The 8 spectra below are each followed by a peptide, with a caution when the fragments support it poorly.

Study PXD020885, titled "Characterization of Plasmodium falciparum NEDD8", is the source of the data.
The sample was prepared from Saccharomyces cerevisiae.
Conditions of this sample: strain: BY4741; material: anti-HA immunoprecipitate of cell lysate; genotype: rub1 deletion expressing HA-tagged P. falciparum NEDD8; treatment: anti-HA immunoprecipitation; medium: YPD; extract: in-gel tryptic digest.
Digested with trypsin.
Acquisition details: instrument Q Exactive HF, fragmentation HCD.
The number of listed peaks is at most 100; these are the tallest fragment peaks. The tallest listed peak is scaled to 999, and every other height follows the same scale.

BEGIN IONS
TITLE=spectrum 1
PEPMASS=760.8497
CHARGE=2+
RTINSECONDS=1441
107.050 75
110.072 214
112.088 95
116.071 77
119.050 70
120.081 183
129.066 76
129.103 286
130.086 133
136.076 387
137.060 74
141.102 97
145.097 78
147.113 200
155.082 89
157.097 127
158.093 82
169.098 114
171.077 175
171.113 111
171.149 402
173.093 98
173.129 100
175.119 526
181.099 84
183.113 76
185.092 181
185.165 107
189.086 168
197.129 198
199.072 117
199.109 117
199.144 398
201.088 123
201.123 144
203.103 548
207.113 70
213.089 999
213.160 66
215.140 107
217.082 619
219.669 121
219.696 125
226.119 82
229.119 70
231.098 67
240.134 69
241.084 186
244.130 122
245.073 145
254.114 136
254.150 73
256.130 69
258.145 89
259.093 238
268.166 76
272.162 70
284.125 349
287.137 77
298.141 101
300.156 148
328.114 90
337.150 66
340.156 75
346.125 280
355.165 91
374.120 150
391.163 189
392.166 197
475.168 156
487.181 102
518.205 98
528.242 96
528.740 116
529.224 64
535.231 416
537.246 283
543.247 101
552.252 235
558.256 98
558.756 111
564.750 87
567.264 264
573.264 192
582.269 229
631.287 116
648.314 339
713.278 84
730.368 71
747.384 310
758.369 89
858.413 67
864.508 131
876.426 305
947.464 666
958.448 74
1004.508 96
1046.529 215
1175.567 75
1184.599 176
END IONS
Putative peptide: TDEEVAEVIGC(+57.02)E(+14.02)R
P(correct): 85%
Next best: anything else [15%]
Explained intensity: 30%; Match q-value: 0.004; Protein's organism: Saccharomyces cerevisiae
Assigned peaks: 947.464 (y8); 217.082 (b2); 175.119 (y1); 535.231 (y4); 648.314 (y5); 747.384 (y6); 876.426 (y7); 346.125 (b3); 1046.529 (y9); 189.086 (a2); 475.168 (b4); 374.120 (int. DEE); 300.156 (int. EVA); 199.072 (b2-H2O); 631.287 (y5-NH3); 518.205 (y4-NH3); 112.088 (R-NH3 immonium); 328.114 (b3-H2O); 158.093 (y1-NH3); 1175.567 (y10); 858.413 (y7-H2O)

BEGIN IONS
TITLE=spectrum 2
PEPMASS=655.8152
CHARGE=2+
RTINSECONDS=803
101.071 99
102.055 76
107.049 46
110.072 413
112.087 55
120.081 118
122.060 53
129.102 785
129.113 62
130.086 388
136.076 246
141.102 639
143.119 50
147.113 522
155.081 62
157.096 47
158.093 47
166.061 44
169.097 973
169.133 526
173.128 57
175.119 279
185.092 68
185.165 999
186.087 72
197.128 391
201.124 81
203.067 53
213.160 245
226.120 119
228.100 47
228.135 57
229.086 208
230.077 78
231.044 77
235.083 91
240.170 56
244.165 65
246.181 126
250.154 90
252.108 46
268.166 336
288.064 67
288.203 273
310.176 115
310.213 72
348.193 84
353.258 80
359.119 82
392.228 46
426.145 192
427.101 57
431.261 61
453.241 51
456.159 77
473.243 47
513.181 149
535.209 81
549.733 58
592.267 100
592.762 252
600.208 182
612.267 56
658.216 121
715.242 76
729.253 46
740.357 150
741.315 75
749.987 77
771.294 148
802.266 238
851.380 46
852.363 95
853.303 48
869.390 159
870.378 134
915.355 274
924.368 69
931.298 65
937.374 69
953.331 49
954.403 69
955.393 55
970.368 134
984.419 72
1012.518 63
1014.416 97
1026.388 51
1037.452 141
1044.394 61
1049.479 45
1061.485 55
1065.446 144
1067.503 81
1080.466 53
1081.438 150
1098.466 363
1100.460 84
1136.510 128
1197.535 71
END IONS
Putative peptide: LVNDEASEGQVK plus a sodium ion in place of a proton (+21.982 Da), site not determined
P(correct): 90%
Protein's organism: Saccharomyces cerevisiae
Assigned peaks: 185.165 (a2); 129.102 (y1-H2O); 147.113 (y1); 130.086 (y1-NH3); 1098.466 (y10); 213.160 (b2); 869.390 (y8); 1081.438 (y10-NH3); 740.357 (y7); 1065.446 (b10); 1037.452 (a10); 246.181 (y2); 310.176 (b3-NH3); 101.071 (Q immonium); 852.363 (y8-NH3); 359.119 (int. NDE); 102.055 (E immonium); 984.419 (y9); 1197.535 (y11); 937.374 (b9); 431.261 (y4); 549.733 (y10^2); 1080.466 (y10-H2O); 851.380 (y8-H2O)

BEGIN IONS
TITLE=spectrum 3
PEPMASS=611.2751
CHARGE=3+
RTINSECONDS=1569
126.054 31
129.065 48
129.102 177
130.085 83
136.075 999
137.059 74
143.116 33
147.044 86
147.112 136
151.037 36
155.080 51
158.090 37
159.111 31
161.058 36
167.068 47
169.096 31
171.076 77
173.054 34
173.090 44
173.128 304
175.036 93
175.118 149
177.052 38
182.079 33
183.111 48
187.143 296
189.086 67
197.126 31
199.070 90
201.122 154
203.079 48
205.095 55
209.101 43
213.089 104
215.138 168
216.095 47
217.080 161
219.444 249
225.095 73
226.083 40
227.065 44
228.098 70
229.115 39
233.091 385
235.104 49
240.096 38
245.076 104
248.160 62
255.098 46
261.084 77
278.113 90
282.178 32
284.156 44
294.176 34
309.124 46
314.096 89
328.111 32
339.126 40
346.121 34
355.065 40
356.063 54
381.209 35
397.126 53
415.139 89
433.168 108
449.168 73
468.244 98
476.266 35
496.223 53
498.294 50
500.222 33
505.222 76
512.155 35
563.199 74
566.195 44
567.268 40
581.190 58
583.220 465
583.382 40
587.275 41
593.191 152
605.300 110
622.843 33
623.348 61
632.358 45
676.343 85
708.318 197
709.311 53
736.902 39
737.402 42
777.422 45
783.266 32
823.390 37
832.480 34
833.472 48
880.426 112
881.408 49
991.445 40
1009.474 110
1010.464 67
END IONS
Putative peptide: YNTDESIEGFAHSSFK
P(correct): 98%
Explained intensity: 27%; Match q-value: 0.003; Protein's organism: Saccharomyces cerevisiae; Cleavage: one end was not made by the enzyme
Assigned peaks: 136.075 (Y immonium); 129.102 (y1-H2O); 147.112 (y1); 880.426 (y8); 1009.474 (y9); 605.300 (y5); 468.244 (y4); 278.113 (b2); 676.343 (y6); 130.085 (y1-NH3); 261.084 (b2-NH3); 496.223 (y9-H2O^2); 991.445 (y9-H2O); 823.390 (y7); 381.209 (y3); 294.176 (y2); 346.121 (int. TDE); 328.111 (int. TDE-H2O)

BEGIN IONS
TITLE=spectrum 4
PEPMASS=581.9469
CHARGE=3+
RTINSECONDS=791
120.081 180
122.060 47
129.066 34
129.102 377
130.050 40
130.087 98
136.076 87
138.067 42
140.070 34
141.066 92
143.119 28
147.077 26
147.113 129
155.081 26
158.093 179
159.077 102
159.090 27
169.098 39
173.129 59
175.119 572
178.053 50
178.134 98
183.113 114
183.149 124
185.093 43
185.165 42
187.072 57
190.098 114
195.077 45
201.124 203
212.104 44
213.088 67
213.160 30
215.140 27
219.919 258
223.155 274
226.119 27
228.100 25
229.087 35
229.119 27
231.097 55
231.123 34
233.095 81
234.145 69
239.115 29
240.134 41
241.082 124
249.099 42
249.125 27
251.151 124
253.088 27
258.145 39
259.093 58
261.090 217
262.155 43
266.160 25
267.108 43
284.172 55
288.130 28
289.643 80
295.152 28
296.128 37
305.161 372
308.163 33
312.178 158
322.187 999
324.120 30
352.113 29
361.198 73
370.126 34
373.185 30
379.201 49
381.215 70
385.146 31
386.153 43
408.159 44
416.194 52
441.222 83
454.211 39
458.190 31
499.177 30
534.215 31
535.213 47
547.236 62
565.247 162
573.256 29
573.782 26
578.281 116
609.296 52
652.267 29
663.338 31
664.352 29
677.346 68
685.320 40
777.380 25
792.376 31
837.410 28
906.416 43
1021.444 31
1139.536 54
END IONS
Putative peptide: HIQTELDNDVHEHR with an M+1 precursor
P(correct): 99%
Explained intensity: 23%; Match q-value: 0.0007; Protein's organism: Saccharomyces cerevisiae
Assigned peaks: 175.119 (y1); 223.155 (a2); 158.093 (y1-NH3); 312.178 (y2); 251.151 (b2); 578.281 (y4); 441.222 (y3); 289.643 (y4^2); 361.198 (b3-H2O); 677.346 (y5); 609.296 (b5); 906.416 (y7); 792.376 (y6); 1021.444 (y8); 458.190 (int. LDND); 837.410 (b7); 295.152 (y2-NH3)

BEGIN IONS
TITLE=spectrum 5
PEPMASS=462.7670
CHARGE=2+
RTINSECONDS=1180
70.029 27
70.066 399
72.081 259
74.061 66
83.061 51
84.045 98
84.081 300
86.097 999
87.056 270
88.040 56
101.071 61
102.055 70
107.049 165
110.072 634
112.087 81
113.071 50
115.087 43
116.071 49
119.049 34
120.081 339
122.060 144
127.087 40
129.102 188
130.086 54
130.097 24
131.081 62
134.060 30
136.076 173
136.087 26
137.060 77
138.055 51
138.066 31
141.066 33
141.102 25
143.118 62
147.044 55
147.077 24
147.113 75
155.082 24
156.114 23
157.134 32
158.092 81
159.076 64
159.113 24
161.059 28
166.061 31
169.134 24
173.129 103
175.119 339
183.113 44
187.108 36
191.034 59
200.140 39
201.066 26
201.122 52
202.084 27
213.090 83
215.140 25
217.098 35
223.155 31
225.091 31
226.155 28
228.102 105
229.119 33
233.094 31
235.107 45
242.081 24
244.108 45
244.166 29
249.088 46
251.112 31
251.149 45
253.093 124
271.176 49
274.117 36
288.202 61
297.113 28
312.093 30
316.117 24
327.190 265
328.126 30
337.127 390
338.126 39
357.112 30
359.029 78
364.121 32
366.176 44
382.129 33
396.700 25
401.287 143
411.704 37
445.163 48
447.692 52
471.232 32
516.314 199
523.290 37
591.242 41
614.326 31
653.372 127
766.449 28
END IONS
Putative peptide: ASLHDILR
P(correct): 99%
Explained intensity: 36%; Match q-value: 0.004; Protein's organism: Saccharomyces cerevisiae; Cleavage: one end was not made by the enzyme
Assigned peaks: 86.097 (L/I immonium); 110.072 (H immonium); 175.119 (y1); 327.190 (y5^2); 516.314 (y4); 401.287 (y3); 653.372 (y5); 112.087 (R-NH3 immonium); 158.092 (y1-NH3); 159.076 (b2); 131.081 (a2); 288.202 (y2); 88.040 (D immonium); 271.176 (y2-NH3); 366.176 (int. LHD); 141.066 (b2-H2O); 244.166 (a3); 766.449 (y6)

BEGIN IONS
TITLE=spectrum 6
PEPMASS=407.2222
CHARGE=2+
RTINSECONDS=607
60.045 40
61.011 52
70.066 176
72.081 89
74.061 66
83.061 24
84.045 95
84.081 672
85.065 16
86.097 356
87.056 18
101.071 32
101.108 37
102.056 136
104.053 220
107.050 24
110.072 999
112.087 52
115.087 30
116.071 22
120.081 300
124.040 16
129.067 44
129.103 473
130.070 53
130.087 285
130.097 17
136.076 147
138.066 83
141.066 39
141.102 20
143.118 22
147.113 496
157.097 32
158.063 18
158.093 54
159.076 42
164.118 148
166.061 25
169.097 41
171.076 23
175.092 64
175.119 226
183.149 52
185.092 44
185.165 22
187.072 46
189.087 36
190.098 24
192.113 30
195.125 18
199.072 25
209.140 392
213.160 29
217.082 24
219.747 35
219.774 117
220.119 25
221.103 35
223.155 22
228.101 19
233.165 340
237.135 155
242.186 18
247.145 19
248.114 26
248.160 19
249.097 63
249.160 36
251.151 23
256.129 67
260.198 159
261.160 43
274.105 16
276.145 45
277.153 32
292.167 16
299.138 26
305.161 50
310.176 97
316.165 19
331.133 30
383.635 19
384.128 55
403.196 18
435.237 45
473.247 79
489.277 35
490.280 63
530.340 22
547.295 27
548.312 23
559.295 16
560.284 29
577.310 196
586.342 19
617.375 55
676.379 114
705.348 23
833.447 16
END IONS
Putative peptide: HVSPAFR
P(correct): 50%
Next best: anything else [50%]
Assigned peaks: 110.072 (H immonium); 209.140 (a2); 120.081 (F immonium); 175.119 (y1); 577.310 (y5); 70.066 (P immonium); 237.135 (b2); 676.379 (y6); 72.081 (V immonium); 473.247 (y4-NH3); 256.129 (int. SPA); 490.280 (y4); 158.093 (y1-NH3); 112.087 (R-NH3 immonium); 305.161 (y2-NH3); 60.045 (S immonium); 560.284 (y5-NH3); 316.165 (int. PAF); 403.196 (int. SPAF); 559.295 (y5-H2O)

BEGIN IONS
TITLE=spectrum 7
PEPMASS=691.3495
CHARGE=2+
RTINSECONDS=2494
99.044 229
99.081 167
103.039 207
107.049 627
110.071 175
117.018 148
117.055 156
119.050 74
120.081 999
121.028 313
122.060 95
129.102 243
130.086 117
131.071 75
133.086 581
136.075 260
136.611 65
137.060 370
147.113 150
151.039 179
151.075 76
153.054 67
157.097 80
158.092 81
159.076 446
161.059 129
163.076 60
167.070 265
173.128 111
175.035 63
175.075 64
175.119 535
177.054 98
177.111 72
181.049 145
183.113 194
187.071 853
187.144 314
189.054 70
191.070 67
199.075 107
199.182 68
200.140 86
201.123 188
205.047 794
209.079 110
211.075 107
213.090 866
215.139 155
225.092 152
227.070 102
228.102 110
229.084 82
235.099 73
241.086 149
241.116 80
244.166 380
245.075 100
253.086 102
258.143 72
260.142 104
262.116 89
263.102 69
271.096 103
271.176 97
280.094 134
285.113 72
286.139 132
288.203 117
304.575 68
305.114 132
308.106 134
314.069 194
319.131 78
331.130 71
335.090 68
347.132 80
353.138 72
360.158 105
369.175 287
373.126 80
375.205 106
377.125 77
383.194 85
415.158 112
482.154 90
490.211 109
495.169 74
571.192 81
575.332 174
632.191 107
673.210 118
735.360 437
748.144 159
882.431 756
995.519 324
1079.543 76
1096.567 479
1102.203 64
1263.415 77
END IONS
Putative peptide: DAVTLFC(+57.02)C(+71.04)LLR
P(correct): 75%
Next best: anything else [25%]
Assigned peaks: 120.081 (F immonium); 187.071 (b2); 882.431 (y6); 175.119 (y1); 1096.567 (y8); 159.076 (a2); 735.360 (y5); 995.519 (y7); 369.175 (b4-H2O); 575.332 (y4); 286.139 (b3); 288.203 (y2); 271.176 (y2-NH3); 482.154 (int. FC(+57.02)C(+71.04)); 158.092 (y1-NH3); 1079.543 (y8-NH3); 258.143 (a3)

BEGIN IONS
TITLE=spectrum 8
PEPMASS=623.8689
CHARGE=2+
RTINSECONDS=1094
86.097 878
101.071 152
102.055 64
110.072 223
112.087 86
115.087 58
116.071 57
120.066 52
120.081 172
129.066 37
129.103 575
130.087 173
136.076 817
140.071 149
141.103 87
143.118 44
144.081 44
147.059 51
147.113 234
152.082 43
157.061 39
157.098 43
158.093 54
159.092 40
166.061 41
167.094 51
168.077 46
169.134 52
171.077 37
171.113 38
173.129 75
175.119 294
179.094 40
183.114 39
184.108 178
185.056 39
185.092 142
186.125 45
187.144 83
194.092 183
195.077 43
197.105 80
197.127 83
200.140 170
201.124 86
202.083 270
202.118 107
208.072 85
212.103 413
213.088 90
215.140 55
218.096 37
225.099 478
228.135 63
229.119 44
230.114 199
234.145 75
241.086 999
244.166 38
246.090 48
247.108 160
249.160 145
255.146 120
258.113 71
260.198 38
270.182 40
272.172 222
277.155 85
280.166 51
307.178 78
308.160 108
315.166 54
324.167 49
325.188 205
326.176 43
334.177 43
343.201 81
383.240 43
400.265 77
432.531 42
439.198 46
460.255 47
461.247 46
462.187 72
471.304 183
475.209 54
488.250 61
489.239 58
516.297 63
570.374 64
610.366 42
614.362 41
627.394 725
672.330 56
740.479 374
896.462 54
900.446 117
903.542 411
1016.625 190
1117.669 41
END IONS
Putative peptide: QTIYLGVAKPR with an M+1 precursor
P(correct): 99%
Explained intensity: 55%; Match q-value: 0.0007; Protein's organism: Saccharomyces cerevisiae
Assigned peaks: 86.097 (L/I immonium); 136.076 (Y immonium); 627.394 (y6); 129.103 (int. GV-CO); 212.103 (b2-H2O); 903.542 (y8); 740.479 (y7); 175.119 (y1); 272.172 (y2); 325.188 (b3-H2O); 230.114 (b2); 1016.625 (y9); 471.304 (y4); 200.140 (int. AK); 101.071 (a1); 249.160 (int. IY-CO); 255.146 (y2-NH3); 202.118 (a2); 213.088 (b2-NH3); 112.087 (R-NH3 immonium); 277.155 (int. IY); 197.127 (int. TI-H2O); 187.144 (int. TI-CO); 343.201 (b3); 400.265 (y3); 570.374 (y5); 228.135 (int. GVA); 488.250 (b4-H2O); 489.239 (b4-NH3); 215.140 (int. TI); 158.093 (y1-NH3); 143.118 (int. LG-CO); 157.098 (int. GV); 383.240 (y3-NH3); 334.177 (int. YLG); 610.366 (y6-NH3); 1117.669 (y10); 614.362 (prec-H2O^2); 270.182 (int. LGV); 171.113 (int. LG)